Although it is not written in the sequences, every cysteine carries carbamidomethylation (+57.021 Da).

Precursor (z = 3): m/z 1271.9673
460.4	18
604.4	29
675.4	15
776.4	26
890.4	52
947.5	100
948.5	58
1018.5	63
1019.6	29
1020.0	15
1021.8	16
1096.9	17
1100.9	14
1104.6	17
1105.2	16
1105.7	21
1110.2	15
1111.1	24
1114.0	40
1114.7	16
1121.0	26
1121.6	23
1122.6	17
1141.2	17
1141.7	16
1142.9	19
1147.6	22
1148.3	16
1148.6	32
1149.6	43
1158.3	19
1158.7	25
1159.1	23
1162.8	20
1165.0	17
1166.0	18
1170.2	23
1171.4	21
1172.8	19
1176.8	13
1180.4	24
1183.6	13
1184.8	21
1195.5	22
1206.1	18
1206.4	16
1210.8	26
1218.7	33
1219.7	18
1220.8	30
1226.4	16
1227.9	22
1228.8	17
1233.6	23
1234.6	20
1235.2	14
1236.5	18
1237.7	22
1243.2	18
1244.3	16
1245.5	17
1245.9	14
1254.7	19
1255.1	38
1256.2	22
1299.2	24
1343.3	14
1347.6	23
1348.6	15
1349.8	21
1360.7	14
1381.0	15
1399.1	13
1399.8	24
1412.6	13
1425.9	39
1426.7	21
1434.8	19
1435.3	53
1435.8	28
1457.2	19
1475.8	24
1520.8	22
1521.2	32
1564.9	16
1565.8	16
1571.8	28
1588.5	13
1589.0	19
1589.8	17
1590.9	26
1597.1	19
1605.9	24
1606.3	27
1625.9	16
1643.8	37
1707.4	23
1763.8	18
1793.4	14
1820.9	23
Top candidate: TVDLTGTPDQISKAEQLITDVLQEAEAGNTAGSGGGGGR, probability 0.90
Modified residues: none | Chemical formula: C157H261N47O63 | Mass error: +3.6 ppm | Matched intensity: 30% | Measured neutral mass: 3812.880 Da
Identified fragments: {"y6": 460.4, "y8": 604.4, "y9": 675.4, "y10": 776.4, "y11": 890.4, "y12": 947.5, "y12 isotope": 948.5, "y13": 1018.5, "y13 isotope": 1019.6, "b21++": 1114.0, "b11": 1141.7, "y14": 1147.6, "b22++": 1170.2, "y15": 1218.7, "y15 isotope": 1219.7, "y26-H2O++": 1220.8, "y16": 1347.6, "y16 isotope": 1348.6, "b26++": 1399.1, "a14": 1399.8, "y17": 1475.8, "y18-NH3": 1571.8}

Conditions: The sample originates from Arabidopsis thaliana. The study searches for proteins interacting with ARGONAUTE 1 (AGO1) in Arabidopsis seedlings grown under copper deficiency or copper sufficiency. Twin-Strep-tagged AGO1 complexes from independent transgenic lines were affinity purified and identified by tandem MS, with a TST-GFP line as a control for nonspecific binding. Experimental condition: strain: Col-0; material: seedlings; time: 12 days growth; extract: Strep-Tactin affinity purification of TST-AGO1 complexes. Proteins were subjected to digestion with trypsin. Instrument: Orbitrap Fusion; fragmentation: CID. Fragment masses are of low resolution, good to about 0.5 m/z.